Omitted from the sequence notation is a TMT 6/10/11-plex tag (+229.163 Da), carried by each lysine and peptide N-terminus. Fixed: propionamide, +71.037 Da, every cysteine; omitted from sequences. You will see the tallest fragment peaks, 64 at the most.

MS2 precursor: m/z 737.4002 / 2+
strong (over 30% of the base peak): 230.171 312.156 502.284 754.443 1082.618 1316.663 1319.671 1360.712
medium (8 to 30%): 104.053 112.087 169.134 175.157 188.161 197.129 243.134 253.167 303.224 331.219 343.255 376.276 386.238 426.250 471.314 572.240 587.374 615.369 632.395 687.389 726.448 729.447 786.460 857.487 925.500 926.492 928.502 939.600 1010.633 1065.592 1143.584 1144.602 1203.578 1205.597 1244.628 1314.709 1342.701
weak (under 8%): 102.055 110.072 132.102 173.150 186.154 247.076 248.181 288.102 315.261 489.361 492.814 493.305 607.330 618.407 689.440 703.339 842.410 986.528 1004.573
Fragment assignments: 132.102 is y1 +I; 703.339 is y6; 1143.584 is y10; 331.219 is b1 +T; 502.284 is b3 +GN; 615.369 is b4 +I; 386.238 is b5++ +R; 1082.618 is b8 +PVD; 607.330 is b9++ +M; 1342.701 is b10 +E; 243.134 is y2-H2O; 842.410 is y7-NH3; 754.443 is b5-NH3; 426.250 is b6-NH3++; 1065.592 is b8-NH3; 303.224 is a1; 587.374 is a4; 1314.709 is a10; 312.156 is int(PVD); 572.240 is int(PVDME); 102.055 is imm(E); 104.053 is imm(M); 112.087 is imm(R-NH3); 230.171 is cleaved tag
Peptide: TGNIRPVDMEI
Estimated confidence: high
Competing matches: none
Modified residues: only the fixed ones
Monoisotopic mass: 1472.7860 Da
Cleavages seen: 7 of 10
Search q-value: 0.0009
Protein match: Growth arrest-specific protein 7 (Gas7, Q60780)
Position in protein: 411-421
Measured neutral mass: 1472.786 Da
Stretches of unproven order: G2-N3, P6-D8

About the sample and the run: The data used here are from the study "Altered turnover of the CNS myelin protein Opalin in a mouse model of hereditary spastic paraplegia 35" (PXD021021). Organism of origin: Mus musculus. Conditions of this sample: material: brain myelin; mixed conditions: wild type and FA2H knockout at 6, 13 and 17 months. For digestion, trypsin was used. What were the spectra measured on? LTQ Orbitrap Velos. Multiply charged fragments may be listed at their singly charged m/z, since the data were charge-deconvoluted.